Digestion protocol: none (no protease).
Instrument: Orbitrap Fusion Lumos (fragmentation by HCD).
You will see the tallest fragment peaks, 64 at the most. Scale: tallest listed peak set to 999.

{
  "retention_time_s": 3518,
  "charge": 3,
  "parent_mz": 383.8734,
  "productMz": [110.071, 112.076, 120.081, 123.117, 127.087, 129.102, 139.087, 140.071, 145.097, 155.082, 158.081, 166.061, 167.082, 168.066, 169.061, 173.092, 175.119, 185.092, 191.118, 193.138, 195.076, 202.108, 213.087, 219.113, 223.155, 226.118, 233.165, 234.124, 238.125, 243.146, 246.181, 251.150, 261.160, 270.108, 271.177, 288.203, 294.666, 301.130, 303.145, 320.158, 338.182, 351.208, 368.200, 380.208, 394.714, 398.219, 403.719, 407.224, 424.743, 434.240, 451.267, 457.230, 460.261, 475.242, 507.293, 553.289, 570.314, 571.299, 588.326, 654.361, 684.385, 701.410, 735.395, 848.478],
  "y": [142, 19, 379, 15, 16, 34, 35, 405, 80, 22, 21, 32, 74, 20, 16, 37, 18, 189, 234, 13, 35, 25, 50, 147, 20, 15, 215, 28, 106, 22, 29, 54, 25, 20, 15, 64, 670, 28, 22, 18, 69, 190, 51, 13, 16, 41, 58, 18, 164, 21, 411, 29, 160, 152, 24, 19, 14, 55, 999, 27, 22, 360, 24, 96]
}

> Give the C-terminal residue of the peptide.
Leucine or isoleucine (L/I).

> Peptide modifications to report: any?
Modifications to report: none.

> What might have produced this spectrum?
{"ETAFIHYRL": "99%"}

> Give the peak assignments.
y2 (288.20), y3 (451.27), y4 (588.33), y4²⁺ (294.67), y5 (701.41), y5²⁺ (351.21), y6 (848.48), y6²⁺ (424.74), y7²⁺ (460.26), y2-NH3 (271.18), y3-NH3 (434.24), y4-H2O (570.31), y4-NH3 (571.30), y5-NH3 (684.39), b2-H2O (213.09), internal TA-CO (145.10), internal TA-H2O (155.08), internal TA (173.09), internal AF-CO (191.12), internal AF (219.11), internal IH-CO (223.16), internal FI-CO (233.17), internal IH (251.15), internal FI (261.16), internal HY (301.13), internal TAF (320.16), internal FIH (398.22), internal HYR (457.23), Imm-H (110.07), Imm-F (120.08)